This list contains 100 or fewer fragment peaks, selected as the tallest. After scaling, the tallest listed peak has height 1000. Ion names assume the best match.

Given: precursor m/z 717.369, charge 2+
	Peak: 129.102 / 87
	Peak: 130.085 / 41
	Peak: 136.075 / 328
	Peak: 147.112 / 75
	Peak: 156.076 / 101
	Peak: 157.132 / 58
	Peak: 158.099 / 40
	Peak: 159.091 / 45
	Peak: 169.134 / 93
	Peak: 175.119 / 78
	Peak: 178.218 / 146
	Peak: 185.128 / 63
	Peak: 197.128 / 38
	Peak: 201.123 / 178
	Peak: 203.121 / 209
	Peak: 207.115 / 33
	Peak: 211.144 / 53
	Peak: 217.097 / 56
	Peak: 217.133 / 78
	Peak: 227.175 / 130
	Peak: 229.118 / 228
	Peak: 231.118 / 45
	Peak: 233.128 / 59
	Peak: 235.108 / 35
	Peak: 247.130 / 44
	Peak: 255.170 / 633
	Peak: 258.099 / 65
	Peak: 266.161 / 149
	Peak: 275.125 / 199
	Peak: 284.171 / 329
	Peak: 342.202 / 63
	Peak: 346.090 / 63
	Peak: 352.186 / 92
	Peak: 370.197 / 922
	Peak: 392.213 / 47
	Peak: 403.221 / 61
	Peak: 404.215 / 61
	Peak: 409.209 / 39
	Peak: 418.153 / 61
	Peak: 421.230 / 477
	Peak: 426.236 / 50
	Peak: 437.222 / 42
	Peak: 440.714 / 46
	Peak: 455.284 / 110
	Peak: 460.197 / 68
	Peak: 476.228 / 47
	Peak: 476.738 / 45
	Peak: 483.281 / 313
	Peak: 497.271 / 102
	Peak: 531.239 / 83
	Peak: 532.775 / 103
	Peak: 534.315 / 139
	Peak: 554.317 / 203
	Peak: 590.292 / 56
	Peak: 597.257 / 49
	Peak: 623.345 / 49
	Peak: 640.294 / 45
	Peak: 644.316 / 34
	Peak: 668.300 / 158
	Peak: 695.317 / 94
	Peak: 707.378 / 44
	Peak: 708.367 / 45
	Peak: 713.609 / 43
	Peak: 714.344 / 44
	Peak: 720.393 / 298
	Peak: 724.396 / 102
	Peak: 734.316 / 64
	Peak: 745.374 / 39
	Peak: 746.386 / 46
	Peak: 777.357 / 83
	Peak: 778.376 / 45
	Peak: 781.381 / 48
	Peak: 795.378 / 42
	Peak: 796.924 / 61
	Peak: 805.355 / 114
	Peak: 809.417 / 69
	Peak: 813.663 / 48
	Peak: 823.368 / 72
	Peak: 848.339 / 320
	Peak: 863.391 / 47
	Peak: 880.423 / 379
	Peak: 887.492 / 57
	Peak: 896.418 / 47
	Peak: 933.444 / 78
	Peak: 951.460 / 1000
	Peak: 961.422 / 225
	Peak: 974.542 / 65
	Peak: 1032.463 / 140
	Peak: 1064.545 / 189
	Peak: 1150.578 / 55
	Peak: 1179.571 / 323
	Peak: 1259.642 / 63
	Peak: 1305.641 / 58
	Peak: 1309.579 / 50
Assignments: y1-H2O = 129.102, y1-NH3 = 130.085, y1 = 147.112, int IA-CO = 157.132, imm(W) = 159.091, int IA = 185.128, int LD-CO = 201.123, a2 = 227.175, int LD = 229.118, int HH-CO = 247.130, b2 = 255.170, y2-H2O = 266.161, int HH = 275.125, y2 = 284.171, a3 = 342.202, b3-H2O = 352.186, b3 = 370.197, y3-H2O = 403.221, int AC(+57.02)W = 418.153, y3 = 421.230, y6^2+ = 440.714, a4 = 455.284, int C(+57.02)WI = 460.197, b4 = 483.281, int IAC(+57.02)W = 531.239, y8^2+ = 532.775, y4 = 534.315, b5 = 554.317, y9^2+ = 590.292, int C(+57.02)WIH = 597.257, b10^2+ = 644.316, p-H2O^2+ = 708.367, b6 = 714.344, y5 = 720.393, y6-NH3 = 863.391, y6 = 880.423, y7 = 951.460, y8 = 1064.545, b9 = 1150.578, y9 = 1179.571
Leading candidate: (+27.99)-LLDIAC(+57.02)WIHHK [90%]
Intensity explained: 63%; From protein: Cathepsin D (CTSD, P07339); Precursor neutral mass: 1432.723 Da

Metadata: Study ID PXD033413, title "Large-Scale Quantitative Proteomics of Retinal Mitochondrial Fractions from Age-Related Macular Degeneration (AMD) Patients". Organism(s): Homo sapiens. RPE pellets freeze/thawed, differential centrifugation to organelle-enriched fraction; surfactant cocktail extraction, precipitation, on-pellet tryptic digestion; nano-LC (65 cm C18, 180 min) Orbitrap Fusion Lumos DDA, HCD, 240k MS1 (IonStar label-free). enzyme=trypsin. Data were collected on Orbitrap Fusion Lumos.